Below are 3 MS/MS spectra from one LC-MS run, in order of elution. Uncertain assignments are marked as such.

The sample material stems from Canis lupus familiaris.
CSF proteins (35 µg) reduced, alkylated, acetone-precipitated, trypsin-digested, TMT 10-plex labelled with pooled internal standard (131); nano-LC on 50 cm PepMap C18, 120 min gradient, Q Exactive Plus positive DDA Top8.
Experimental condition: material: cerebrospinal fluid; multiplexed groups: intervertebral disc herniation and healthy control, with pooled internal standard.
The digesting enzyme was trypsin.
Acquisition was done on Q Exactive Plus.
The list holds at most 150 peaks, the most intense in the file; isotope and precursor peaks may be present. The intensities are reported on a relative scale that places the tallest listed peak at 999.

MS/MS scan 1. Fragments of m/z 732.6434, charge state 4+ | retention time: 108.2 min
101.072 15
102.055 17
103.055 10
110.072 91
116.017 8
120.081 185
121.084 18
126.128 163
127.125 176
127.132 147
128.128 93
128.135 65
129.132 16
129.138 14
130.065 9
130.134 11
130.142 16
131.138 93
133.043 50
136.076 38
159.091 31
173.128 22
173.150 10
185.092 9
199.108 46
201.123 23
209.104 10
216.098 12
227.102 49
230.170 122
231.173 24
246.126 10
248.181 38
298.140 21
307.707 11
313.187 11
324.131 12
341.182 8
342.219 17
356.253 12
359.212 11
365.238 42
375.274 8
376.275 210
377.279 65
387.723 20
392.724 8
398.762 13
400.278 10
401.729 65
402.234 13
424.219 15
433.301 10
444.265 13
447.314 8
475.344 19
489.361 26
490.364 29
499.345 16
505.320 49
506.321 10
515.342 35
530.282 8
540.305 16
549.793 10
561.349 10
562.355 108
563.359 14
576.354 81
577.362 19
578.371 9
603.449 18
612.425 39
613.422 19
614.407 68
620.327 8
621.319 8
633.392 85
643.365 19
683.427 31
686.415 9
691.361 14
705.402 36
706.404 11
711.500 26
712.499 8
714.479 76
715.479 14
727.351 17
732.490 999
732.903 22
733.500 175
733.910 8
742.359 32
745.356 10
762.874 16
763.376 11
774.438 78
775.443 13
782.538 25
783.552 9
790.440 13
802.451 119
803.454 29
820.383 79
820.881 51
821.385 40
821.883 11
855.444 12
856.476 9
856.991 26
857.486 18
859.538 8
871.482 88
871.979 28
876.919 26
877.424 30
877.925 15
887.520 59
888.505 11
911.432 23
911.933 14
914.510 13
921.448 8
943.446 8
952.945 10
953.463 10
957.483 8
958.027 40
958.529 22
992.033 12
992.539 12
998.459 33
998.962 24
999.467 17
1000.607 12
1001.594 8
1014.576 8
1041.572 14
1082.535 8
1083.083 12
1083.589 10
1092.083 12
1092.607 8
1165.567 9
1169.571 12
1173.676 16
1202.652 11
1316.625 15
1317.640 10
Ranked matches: no confident match
Neutral mass: 2926.544 Da
Some peaks fit a peptide that may have been co-isolated: (tmt)-EFNAETFTFHADLC(cam)TLPEAEK(tmt), charge 4, m/z 732.87; its peaks: y1 at 376.275; y2 at 505.320; y3 at 576.354; b3 at 620.327; b4 at 691.361; y4 at 705.402; y5 at 802.451; b6 at 921.448; b8 at 1169.571

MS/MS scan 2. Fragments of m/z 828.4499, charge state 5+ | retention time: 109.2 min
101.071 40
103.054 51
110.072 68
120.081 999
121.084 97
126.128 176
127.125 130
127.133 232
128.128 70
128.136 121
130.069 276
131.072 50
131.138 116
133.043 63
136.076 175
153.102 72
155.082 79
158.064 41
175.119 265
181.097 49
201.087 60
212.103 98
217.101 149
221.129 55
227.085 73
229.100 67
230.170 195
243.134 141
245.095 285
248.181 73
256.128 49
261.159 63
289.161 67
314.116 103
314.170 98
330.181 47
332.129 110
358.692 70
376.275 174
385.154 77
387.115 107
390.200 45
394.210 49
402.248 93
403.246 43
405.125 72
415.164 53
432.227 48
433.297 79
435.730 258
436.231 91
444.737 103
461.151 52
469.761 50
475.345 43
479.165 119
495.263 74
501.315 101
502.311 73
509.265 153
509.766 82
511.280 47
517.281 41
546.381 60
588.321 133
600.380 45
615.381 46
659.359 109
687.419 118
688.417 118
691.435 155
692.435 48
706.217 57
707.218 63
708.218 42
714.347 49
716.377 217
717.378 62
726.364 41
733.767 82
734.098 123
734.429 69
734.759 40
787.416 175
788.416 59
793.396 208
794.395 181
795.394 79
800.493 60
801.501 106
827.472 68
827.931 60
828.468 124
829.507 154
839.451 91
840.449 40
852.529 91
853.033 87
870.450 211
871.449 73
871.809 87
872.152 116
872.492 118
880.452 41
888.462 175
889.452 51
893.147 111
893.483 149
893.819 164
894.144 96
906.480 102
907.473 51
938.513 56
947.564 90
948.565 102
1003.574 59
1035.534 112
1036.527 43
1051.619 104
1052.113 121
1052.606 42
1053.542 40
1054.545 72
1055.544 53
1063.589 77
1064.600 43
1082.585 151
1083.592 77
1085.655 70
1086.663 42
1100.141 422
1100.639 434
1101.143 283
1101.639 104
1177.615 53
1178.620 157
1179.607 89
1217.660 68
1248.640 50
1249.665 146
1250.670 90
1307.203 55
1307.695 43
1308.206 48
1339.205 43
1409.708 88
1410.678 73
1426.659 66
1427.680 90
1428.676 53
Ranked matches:
#1 (tmt)-GTEAAGATFLEAIPM(ox)SM(ox)PPSVDFNK(tmt)PFLIIIVDR 0.90
Backbone bonds with an ion: 14 of 33; Neutral mass: 4137.213 Da
Fragment ions: Imm-F at 120.081; y17^2+ M+1 at 1100.639; y17^2+ at 1100.141; y17^2+ M+2 at 1101.143; y1 at 175.119; tag reporter at 127.133; b6 at 716.377; b8-H2O at 870.450; whole tag at 230.170; tag reporter at 126.128; b8 at 888.462; b7 at 787.416; y21^3+ M+2 at 893.819; y21^3+ M+1 at 893.483; b4 at 588.321; tag reporter at 127.125; y17^3+ M+1 at 734.098; y16^2+ M+1 at 1052.113; tag reporter at 128.136; int. PM(ox)SM(ox) at 479.165; tag reporter at 131.138; b9 at 1035.534; y21^3+ at 893.147; int. PM(ox)S at 332.129; b5 at 659.359; y16^2+ at 1051.619; y17^2+ M+3 at 1101.639; int. PM(ox)S-H2O at 314.116; int. LEA at 314.170; Imm-F M+1 at 121.084; y12^2+ at 852.529; y12^2+ M+1 at 853.033; y17^3+ at 733.767; b8-H2O M+1 at 871.449; tag reporter at 128.128; y9 at 1085.655; y17^3+ M+2 at 734.429; b6 M+1 at 717.378; b7 M+1 at 788.416; y5 at 615.381; int. FLE at 390.200; y21^2+ at 1339.205; y9 M+1 at 1086.663; y16^2+ M+2 at 1052.606; b3 at 517.281; y17^3+ M+3 at 734.759

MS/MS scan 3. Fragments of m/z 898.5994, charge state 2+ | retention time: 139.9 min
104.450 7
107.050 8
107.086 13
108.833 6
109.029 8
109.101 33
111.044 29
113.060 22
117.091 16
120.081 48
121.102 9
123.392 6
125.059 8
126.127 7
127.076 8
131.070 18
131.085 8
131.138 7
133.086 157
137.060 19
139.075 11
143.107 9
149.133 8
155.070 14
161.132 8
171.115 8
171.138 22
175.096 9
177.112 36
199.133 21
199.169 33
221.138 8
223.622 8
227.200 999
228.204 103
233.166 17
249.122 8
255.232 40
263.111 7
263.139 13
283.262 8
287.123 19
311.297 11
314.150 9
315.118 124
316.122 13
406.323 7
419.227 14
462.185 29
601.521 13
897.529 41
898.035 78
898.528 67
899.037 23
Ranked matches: unidentified
Neutral mass: 1795.184 Da